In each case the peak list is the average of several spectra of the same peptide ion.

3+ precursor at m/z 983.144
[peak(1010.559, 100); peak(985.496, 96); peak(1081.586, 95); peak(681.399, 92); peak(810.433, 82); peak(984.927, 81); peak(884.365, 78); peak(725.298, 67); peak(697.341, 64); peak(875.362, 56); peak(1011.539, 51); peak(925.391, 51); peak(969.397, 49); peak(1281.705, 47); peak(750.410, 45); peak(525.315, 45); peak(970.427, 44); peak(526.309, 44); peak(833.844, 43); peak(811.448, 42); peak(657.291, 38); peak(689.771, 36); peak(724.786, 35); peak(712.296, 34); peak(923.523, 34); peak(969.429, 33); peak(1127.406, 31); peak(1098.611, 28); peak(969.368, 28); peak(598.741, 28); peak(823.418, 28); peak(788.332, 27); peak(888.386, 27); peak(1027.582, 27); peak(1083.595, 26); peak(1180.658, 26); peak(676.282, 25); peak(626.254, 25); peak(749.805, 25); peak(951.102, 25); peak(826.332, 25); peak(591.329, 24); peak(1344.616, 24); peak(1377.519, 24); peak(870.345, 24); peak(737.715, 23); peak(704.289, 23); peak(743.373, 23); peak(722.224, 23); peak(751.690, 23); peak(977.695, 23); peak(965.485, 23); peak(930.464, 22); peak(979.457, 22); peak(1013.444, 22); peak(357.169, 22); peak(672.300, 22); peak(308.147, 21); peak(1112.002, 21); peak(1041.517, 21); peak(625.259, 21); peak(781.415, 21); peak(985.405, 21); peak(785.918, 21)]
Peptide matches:
1. VKDQQQC[Carbamidomethyl]GSC[Carbamidomethyl]WAFATVASIEGVHQIK [0.90]
PTMs: carbamidomethylation on C7 and carbamidomethylation on C10
Molecular formula: C127H199N37O40S2
Monoisotopic mass: 2946.4116 Da
Intensity explained: 42%
Residues the ladder does not order: V1-W11, F13-A14, G21-V22, H23-Q24, I25-K26
Peak identities:
y4 525.315
y6 681.399
y7 810.433
y8 923.523
y9 1010.559
y10 1081.586
y11 1180.658
y12 1281.705
y14++ 750.410
y15++ 785.918
b11 1377.519
b12++ 724.786
b14++ 833.844
b15++ 884.365
b17++ 969.429
b24++ 1344.616
b7-NH3 870.345
b9-H2O 1013.444
b15-H2O++ 875.362
b16-NH3++ 925.391
y7 13C 811.448

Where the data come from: The sample was prepared from Zea mays. The fragmentation method was CID.